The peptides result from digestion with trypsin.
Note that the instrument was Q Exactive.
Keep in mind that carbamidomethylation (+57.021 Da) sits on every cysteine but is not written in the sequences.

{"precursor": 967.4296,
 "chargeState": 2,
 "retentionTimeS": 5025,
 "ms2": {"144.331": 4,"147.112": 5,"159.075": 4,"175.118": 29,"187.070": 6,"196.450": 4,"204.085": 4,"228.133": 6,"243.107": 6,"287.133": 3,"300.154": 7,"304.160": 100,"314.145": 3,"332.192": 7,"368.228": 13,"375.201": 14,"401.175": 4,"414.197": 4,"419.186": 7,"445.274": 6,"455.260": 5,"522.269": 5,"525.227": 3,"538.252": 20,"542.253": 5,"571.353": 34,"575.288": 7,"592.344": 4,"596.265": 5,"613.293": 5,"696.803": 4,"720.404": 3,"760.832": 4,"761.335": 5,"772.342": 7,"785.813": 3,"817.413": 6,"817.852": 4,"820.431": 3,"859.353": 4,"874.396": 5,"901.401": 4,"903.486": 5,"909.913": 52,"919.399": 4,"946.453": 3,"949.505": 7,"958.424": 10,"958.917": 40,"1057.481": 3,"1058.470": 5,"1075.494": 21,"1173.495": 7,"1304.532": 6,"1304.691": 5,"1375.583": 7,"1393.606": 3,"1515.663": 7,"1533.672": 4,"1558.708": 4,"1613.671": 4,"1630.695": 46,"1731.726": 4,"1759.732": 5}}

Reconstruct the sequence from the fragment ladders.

The 2+ precursor ion, m/z 967.4296, has neutral mass 1932.845 Da.

y ions in order from the C-terminus, measured from water plus a proton (19.018):
y1 175.118: +156.100 = R
y2 304.160: +129.042 = E
y3 419.186: +115.026 = D
y4 575.288: +156.102 = R
y6 817.413: +242.125 = possibly E + L/I, or K + N (order not shown)
y7 946.453: +129.040 = E
y8 1075.494: +129.041 = E
From the final y ion to the full peptide (MH+): 858.36 = residues left unassigned

b series, reading in from the N-terminus, initial value a proton (1.007):
b ion 187.070: +186.063 = possibly W, or A + D, or E + G (order not shown)
b ion 300.154: +113.084 = L/I
b ion 414.197: +114.043 = N
b ion 542.253: +128.056 = Q
b ion 613.293: +71.040 = A
b ion 859.353: +246.060 = possibly D + M (order not shown)
b ion 1515.663: +656.310 = residues left unassigned
b ion 1630.695: +115.032 = D
b ion 1759.732: +129.037 = E
Gap between the last b ion and the whole peptide (MH+, less water): 156.11 = R

What the steps support is [gap 186.063]LNQA[gap 246.060]EE[gap 242.125]RDER; they leave the rest open. I and L are not distinguished.

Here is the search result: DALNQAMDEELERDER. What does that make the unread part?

Gap 186.063 -> DA (186.064)
Gap 246.060 -> MD (246.067)
Gap 242.125 -> LE (242.127)
Peptide mass: 1932.848 Da (calculated).

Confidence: high
Annotated peaks:
159.08	a2
175.12	y1
187.07	b2
228.13	int LN
243.11	int NQ
287.13	y2-NH3
300.15	b3
304.16	y2
314.15	int NQA
401.18	y3-H2O
414.20	b4
419.19	y3
525.23	b5-NH3
538.25	y8^2+
542.25	b5
575.29	y4
596.27	b6-NH3
613.29	b6
696.80	y11^2+
760.83	y12^2+
761.34	y12^2+ isotope
817.41	y6
817.85	y13^2+
859.35	b8
874.40	y14^2+
901.40	y15-NH3^2+
909.91	y15^2+
946.45	y7
958.42	precursor-H2O^2+
958.92	precursor-NH3^2+
1057.48	y8-H2O
1058.47	y8-NH3
1075.49	y8
1173.50	y9-NH3
1304.53	y10-NH3
1375.58	y11-NH3
1515.66	b13
1613.67	b14-NH3
1630.70	b14
1759.73	b15